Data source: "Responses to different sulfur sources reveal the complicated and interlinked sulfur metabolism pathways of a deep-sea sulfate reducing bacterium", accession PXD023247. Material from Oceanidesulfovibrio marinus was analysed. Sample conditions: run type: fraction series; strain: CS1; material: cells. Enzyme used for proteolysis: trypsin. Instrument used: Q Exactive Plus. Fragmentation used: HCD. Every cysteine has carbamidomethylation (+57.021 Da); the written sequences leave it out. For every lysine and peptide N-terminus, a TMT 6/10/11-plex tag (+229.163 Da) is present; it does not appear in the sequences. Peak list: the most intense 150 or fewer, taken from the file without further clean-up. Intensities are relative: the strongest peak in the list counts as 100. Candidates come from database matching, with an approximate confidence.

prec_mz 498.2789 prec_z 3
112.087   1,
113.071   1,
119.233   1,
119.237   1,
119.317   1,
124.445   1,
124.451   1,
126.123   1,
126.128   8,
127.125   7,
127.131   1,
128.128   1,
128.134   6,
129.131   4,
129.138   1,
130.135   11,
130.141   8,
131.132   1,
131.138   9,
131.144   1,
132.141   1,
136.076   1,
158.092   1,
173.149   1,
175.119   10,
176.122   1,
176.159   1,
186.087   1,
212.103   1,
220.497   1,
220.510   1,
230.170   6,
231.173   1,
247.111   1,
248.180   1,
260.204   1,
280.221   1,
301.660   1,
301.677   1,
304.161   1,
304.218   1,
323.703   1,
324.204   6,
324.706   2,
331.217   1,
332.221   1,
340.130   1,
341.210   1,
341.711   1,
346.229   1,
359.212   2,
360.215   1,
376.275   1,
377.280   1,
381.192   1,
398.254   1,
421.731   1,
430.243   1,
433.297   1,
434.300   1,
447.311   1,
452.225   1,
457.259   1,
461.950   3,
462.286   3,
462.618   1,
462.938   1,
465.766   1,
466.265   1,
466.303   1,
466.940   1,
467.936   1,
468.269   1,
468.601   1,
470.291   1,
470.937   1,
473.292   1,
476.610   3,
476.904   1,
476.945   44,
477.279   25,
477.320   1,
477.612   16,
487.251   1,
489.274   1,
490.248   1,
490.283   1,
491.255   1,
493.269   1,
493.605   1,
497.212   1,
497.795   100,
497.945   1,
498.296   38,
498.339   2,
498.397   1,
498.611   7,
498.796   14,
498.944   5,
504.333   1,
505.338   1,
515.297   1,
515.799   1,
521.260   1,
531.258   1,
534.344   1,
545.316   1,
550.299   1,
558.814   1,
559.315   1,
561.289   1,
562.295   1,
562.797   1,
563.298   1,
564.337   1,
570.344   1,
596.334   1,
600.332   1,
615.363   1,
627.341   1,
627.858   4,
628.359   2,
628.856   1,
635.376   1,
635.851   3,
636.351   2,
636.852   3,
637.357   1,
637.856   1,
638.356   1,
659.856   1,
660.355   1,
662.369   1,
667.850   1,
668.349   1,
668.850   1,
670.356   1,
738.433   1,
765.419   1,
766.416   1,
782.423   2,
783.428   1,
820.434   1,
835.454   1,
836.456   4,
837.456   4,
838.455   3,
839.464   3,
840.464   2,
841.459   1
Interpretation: M(ox)SGLPDKDR (98%)
Modified residues: oxidation on M1 | Precursor mass error: +1.8 ppm | Matched intensity: 41% | Cleavages seen: 6 of 8 | Residues whose order the peaks leave open: P5-D6, K7-D8
Labelled peaks: 175.119 y1 +R; 324.204 y3^2 +KD; 430.243 y5^2 +PD; 515.297 y7^2 +GL; 558.814 y8^2 +S; 521.260 b3 +M(ox)SG; 659.856 b8^2; 158.092 y1-NH3; 421.731 y5-NH3^2; 550.299 y8-NH3^2; 457.259 b3-CH4SO; 570.344 b4-CH4SO; 782.423 b6-CH4SO; 493.269 a3; 476.945 prec-CH4SO^3; 112.087 immonium R-NH3; 230.170 tag ion; 126.123 reporter; 126.128 reporter; 127.125 reporter; 127.131 reporter; 128.128 reporter; 128.134 reporter; 129.131 reporter; 129.138 reporter; 130.135 reporter; 130.141 reporter; 131.132 reporter; 131.138 reporter; 131.144 reporter; 132.141 reporter isotope; 176.122 y1 isotope; 231.173 tag ion isotope; 324.706 y3^2 isotope; 477.279 prec-CH4SO^3 isotope; 477.612 prec-CH4SO^3 2nd isotope; 515.799 y7^2 isotope; 559.315 y8^2 isotope; 660.355 b8^2 isotope; 783.428 b6-CH4SO isotope